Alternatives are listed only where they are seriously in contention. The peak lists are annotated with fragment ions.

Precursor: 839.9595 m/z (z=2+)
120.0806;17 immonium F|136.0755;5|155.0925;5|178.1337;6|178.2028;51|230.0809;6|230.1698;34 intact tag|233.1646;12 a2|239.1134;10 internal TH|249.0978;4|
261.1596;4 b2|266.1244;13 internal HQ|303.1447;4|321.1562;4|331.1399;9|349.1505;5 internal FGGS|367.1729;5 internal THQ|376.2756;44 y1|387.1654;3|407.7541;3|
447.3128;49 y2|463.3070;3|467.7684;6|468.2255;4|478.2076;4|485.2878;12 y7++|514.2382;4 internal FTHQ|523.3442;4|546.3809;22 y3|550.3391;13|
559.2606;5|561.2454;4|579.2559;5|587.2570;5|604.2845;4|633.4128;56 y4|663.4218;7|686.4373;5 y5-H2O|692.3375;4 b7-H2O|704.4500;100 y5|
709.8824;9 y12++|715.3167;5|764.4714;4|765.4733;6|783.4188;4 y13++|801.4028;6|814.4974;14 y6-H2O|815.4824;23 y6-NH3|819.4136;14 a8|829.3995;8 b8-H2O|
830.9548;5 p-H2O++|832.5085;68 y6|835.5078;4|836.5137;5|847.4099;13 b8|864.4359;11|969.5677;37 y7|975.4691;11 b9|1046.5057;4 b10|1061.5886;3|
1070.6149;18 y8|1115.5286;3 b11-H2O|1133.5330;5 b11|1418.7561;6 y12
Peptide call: LFGGSFTHQASVAK(+229.16)
Match confidence: 99%
Modified residues: a TMT 6/10/11-plex tag on K14 | Cleavages seen: 10 of 13 | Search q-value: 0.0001 | Neutral mass: 1677.904 Da | Order taken from the database: G3-F6

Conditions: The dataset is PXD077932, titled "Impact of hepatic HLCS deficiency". The sample material stems from Mus musculus. Sample details: run type: fraction series; material: liver; genotype: Hlcs floxed; time: 24 h fasted; tmt mix: eGFP-injected control and iCre-injected Hlcs liver knockout; fraction: 7. Digestion was done with trypsin. Acquisition: HCD on Orbitrap Fusion Lumos.